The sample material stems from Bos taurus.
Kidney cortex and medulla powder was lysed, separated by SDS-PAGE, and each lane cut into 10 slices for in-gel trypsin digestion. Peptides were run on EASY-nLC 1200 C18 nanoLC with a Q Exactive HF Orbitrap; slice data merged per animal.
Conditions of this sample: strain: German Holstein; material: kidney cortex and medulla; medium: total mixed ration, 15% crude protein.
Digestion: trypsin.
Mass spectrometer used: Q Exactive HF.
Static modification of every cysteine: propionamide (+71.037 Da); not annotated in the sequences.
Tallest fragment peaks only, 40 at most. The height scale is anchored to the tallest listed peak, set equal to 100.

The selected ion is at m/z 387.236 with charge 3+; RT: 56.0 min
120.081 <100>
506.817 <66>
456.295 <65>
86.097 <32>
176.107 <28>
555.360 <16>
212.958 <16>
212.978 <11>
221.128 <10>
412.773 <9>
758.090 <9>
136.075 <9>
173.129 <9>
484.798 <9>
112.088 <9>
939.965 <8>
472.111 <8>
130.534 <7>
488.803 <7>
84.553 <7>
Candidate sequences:
- FTSLRPLLGR (strong, 90%)
Theoretical neutral mass: 1158.6873 Da | Intensity explained: 70% | Bond coverage: 4 of 9 | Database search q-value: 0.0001 | Species: Bos taurus | Precursor neutral mass: 1158.686 Da
Peak assignments:
y5	555.360
y7 2+	412.773
y8 2+	456.295
y9 2+	506.817
a2	221.128
L/I immonium	86.097
R-NH3 immonium	112.088
F immonium	120.081